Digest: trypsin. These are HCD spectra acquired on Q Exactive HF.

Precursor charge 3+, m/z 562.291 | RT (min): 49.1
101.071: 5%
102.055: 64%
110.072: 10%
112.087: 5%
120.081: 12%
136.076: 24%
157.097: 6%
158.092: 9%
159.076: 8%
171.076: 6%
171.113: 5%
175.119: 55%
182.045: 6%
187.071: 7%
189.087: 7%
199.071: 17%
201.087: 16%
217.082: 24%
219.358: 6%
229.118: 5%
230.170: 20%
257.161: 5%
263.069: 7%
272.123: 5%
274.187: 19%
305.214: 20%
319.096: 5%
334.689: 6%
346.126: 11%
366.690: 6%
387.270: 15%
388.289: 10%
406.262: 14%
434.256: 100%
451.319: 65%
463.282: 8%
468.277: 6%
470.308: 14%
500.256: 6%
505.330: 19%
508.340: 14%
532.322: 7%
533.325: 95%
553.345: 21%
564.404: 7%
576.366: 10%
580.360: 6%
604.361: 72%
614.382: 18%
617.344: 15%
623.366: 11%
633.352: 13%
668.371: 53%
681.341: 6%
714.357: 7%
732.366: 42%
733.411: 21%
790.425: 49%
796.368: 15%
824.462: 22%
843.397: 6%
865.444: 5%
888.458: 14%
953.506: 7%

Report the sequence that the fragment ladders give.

The neutral mass is 1683.851 Da for the 3+ precursor at m/z 562.291.

y ladder (C-terminus first), start = water + proton (19.018):
y1 175.119: +156.101 = R
y2 274.187: +99.068 = V
y3 387.270: +113.083 = L/I
y5 681.341: +294.071 = a mass that would fit M(+15.99) + M(+15.99)
y6 796.368: +115.027 = D
Difference between MH+ and the last y ion: 888.49 = a stretch of undetermined residues

b series | from N-terminus | start H+ (1.007):
b1 434.256: +433.249 = E with the terminal +304.21
b2 533.325: +99.069 = V
b3 604.361: +71.036 = A
b? 790.425: +186.064 = a gap (could be W, or A + D, or E + G, in either order)

Given the precursor mass, the b ion at 790.425 and the y ion at 796.368 break bonds that are 99.07 apart: V

These singly charged ions give only part of the sequence: (tmtpro)-EVA[186.064 Da]VD[294.071 Da]LVR. Leu and Ile weigh the same, so both are written L.

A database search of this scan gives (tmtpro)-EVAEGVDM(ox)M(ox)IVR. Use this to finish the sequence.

186.064 Da is EG, whose residues add up to 186.064.
294.071 Da is M(ox)M(ox), whose residues add up to 294.071.
Total: 1683.850 Da calculated, 1683.851 Da from the precursor.

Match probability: 0.99
Fragment assignments:
| m/z | ion |
|---|---|
| 102.055 | Imm-E |
| 112.087 | Imm-R-NH3 |
| 157.097 | internal-GV |
| 158.092 | y1-NH3 |
| 159.076 | internal-EG-CO |
| 171.113 | internal-VA |
| 175.119 | y1 |
| 187.071 | internal-EG |
| 201.087 | internal-AE |
| 257.161 | y2-NH3 |
| 263.069 | internal-DM(ox) |
| 272.123 | internal-GVD |
| 274.187 | y2 |
| 305.214 | cleaved tag |
| 387.270 | y3 |
| 406.262 | a1 |
| 434.256 | b1 |
| 470.308 | y4-CH4SO |
| 505.330 | a2 |
| 533.325 | b2 |
| 576.366 | a3 |
| 604.361 | b3 |
| 617.344 | y5-CH4SO |
| 681.341 | y5 |
| 732.366 | y6-CH4SO |
| 790.425 | b5 |
| 796.368 | y6 |
| 888.458 | y8-CH4SO |